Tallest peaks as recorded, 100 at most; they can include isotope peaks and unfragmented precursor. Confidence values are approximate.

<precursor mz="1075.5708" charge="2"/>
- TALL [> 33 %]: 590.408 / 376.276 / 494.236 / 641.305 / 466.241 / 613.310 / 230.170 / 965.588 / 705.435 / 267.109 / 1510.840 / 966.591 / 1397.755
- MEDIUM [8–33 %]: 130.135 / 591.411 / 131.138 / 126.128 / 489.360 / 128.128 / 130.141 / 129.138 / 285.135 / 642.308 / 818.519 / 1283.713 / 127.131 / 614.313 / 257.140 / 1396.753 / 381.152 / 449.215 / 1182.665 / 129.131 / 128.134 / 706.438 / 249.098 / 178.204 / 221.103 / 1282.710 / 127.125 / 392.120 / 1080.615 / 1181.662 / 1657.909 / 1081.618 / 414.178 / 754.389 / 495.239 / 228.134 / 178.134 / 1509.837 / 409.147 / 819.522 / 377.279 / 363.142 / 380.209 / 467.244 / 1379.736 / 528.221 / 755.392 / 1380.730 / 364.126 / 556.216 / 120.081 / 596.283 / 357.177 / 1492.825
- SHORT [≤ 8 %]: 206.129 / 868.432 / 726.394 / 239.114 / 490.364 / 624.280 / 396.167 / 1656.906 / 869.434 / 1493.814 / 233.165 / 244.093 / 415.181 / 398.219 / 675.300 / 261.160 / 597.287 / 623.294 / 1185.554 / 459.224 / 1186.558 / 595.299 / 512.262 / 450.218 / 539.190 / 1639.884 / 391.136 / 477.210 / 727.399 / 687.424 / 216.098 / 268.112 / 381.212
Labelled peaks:
376.276 y1 +K[TMT6plex]
489.360 y2 +I
590.408 y3 +T
705.435 y4 +D
818.519 y5 +L
965.588 y6 +F
1080.615 y7 +D
1181.662 y8 +T
1282.710 y9 +T
1396.753 y10 +N
1509.837 y11 +L
1656.906 y12 +F
228.134 b2 +LN
357.177 b3 +E
494.236 b4 +H
641.305 b5 +F
754.389 b6 +L
868.432 b7 +N
1185.554 b10 +TTD
687.424 y4-H2O
1379.736 y10-NH3
1639.884 y12-NH3
477.210 b4-NH3
623.294 b5-H2O
624.280 b5-NH3
466.241 a4
613.310 a5
726.394 a6
216.098 int. NT
233.165 int. FL-CO
239.114 int. EH-CO
244.093 int. NE
249.098 int. EH-H2O
257.140 int. HF-CO
261.160 int. FL
267.109 int. EH
285.135 int. HF
363.142 int. NEH-H2O
381.152 int. NEH
396.167 int. EHF-H2O
398.219 int. HFL
414.178 int. EHF
512.262 int. HFLN
528.221 int. NEHF
120.081 Imm-F
230.170 tag ion
126.128 reporter
127.125 reporter
127.131 reporter
128.128 reporter
128.134 reporter
129.131 reporter
129.138 reporter
130.135 reporter
130.141 reporter
131.138 reporter
268.112 int. EH 13C
377.279 y1 13C
415.181 int. EHF 13C
467.244 a4 13C
490.364 y2 13C
495.239 b4 13C
591.411 y3 13C
614.313 a5 13C
642.308 b5 13C
706.438 y4 13C
727.399 a6 13C
755.392 b6 13C
819.522 y5 13C
869.434 b7 13C
966.591 y6 13C
1081.618 y7 13C
1182.665 y8 13C
1186.558 b10 13C
1283.713 y9 13C
1380.730 y10-NH3 13C
1397.755 y10 13C
Best hit: LNEHFLNTTDFLDTIK[TMT6plex] [99%]
Modifications: a TMT 6/10/11-plex tag on K16
Monoisotopic mass: 2149.1258 Da
Precursor mass error: +0.6 ppm
Share of listed intensity explained: 86%
Cleavages seen: 14 of 15
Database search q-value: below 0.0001
Source protein: Isocitrate dehydrogenase [NADP], mitochondrial (Idh2, P54071)
Location: 427-442
Species: Mus musculus
Neutral mass: 2149.127 Da

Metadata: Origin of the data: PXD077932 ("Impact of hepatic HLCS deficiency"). In terms of species, the sample is from Mus musculus. Conditions of this sample: run type: fraction series; material: liver; genotype: Hlcs floxed; time: 24 h fasted; tmt mix: eGFP-injected control and iCre-injected Hlcs liver knockout; fraction: 3. The enzyme used for digestion was trypsin. Spectra from Orbitrap Fusion Lumos, fragmentation method HCD.